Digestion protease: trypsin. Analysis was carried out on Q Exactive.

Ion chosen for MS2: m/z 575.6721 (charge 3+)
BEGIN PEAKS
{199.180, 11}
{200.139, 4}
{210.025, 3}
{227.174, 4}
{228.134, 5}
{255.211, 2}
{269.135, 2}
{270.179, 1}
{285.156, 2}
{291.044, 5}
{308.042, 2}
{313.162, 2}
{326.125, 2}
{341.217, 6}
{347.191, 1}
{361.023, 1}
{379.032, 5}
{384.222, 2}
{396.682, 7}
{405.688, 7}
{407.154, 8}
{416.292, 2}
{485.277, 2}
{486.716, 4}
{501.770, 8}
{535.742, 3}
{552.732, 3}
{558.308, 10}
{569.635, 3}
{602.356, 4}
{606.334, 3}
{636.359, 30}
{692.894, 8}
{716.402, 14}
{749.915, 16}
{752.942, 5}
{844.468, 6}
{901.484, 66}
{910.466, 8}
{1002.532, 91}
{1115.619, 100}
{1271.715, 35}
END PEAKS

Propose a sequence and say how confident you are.
#1 LINIGVLTGQNGEIRK - 99%

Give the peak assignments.
  199.180 a2
  200.139 y3-NH3++
  227.174 b2
  228.134 internal-IN
  270.179 internal-IGV
  285.156 internal-NIG
  341.217 b3
  384.222 internal-NIGV
  416.292 y3
  501.770 y9++
  558.308 y10++
  602.356 y5
  636.359 y12++
  692.894 y13++
  716.402 y6
  749.915 y14++
  844.468 y7
  901.484 y8
  1002.532 y9
  1115.619 y10
  1271.715 y12

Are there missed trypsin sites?
1 found, after R15.

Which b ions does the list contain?
b2 and b3.

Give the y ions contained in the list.
y3, y5, y6, y7, y8, y9, y10, y12, y13 and y14.

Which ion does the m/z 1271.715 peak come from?
m/z: 1271.715 | Ion: y12 | Description: the last 12 residues (GVLTGQNGEIRK), charge 1+